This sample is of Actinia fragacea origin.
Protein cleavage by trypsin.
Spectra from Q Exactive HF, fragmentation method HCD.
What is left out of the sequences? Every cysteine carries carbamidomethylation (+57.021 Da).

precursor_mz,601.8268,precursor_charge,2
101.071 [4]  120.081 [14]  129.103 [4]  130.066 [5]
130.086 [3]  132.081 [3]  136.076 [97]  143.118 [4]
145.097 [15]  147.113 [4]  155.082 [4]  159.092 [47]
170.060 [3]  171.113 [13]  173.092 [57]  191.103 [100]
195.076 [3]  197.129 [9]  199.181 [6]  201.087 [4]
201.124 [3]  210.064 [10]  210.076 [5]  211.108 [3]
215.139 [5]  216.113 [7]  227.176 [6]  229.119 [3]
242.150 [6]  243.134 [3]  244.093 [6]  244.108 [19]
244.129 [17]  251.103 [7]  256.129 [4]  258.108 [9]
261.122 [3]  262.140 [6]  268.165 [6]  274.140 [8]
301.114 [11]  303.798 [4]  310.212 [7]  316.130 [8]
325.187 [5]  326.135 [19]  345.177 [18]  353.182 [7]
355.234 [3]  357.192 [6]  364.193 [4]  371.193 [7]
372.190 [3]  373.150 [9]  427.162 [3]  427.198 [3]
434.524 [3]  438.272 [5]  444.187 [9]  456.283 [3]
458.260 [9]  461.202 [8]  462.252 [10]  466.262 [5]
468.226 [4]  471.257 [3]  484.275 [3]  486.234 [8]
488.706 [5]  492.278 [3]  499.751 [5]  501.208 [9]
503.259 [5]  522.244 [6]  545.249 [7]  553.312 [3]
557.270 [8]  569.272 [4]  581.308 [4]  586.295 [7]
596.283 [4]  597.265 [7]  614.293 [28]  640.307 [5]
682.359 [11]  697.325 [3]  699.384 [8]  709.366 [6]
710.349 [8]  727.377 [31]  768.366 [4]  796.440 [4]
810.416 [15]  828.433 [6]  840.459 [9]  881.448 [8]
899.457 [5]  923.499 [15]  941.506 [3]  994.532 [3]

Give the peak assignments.
191.103 y2
262.140 y3
171.113 b2
357.192 b3
486.234 b4
614.293 b5
727.377 b6
840.459 b7
941.506 b8
173.092 y2-H2O
244.129 y3-H2O
345.177 y4-H2O
458.260 y5-H2O
468.226 b4-H2O
596.283 b5-H2O
597.265 b5-NH3
709.366 b6-H2O
710.349 b6-NH3
923.499 b8-H2O
994.532 b9-H2O
143.118 a2
586.295 a5
699.384 a6
197.129 int. LT-H2O
199.181 int. LL-CO
215.139 int. LT
216.113 int. GW-CO
227.176 int. LL
242.150 int. QL
244.108 int. GW
256.129 int. TAT-H2O
258.108 int. EQ
274.140 int. TAT
316.130 int. WE
353.182 int. EQL-H2O
355.234 int. QLL
371.193 int. EQL
373.150 int. GWE
444.187 int. WEQ
456.283 int. QLLT
484.275 int. EQLL
501.208 int. GWEQ
557.270 int. WEQL
101.071 immonium Q
159.092 immonium W

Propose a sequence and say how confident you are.
IGWEQLLTATA
Match confidence: 99%

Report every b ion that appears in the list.
b2, b3, b4, b5, b6, b7 and b8.